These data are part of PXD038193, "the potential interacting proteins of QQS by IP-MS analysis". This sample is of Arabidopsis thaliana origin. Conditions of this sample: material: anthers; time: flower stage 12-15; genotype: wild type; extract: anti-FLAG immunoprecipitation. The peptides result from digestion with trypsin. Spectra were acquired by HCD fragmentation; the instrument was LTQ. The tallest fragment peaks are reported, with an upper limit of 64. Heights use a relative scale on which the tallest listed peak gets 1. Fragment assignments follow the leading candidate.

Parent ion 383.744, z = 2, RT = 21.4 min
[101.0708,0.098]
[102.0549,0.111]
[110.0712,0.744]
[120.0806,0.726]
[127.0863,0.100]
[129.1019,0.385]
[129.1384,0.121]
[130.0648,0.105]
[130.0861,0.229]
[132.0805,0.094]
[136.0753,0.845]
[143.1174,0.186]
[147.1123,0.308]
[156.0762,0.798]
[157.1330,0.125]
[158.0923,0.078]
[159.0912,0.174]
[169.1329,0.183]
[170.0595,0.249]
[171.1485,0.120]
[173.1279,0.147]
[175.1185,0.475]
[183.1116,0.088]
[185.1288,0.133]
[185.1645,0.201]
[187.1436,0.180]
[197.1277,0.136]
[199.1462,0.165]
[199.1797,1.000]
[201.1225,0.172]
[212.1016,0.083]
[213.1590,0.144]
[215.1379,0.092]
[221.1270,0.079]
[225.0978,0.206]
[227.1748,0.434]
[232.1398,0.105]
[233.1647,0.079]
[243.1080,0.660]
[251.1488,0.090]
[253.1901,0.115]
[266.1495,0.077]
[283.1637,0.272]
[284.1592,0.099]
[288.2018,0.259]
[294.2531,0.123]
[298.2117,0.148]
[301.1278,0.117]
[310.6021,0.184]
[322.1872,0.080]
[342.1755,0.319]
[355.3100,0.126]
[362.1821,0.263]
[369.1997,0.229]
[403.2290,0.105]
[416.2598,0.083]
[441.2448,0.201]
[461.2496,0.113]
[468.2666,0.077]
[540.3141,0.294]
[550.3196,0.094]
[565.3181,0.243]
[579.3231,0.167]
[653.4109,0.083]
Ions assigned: 156.08 y1; 243.11 y2; 342.18 y3; 441.24 y4; 221.13 y4^2; 540.31 y5; 227.17 b2; 225.10 y2-18; 199.18 a2; 298.21 int(VVV); 110.07 immonium H
Assignment: ILVVVSH (0.99)
Matched intensity: 34%
Backbone bonds with an ion: 5 of 6
Protein's organism: Arabidopsis thaliana
Precursor neutral mass: 765.473 Da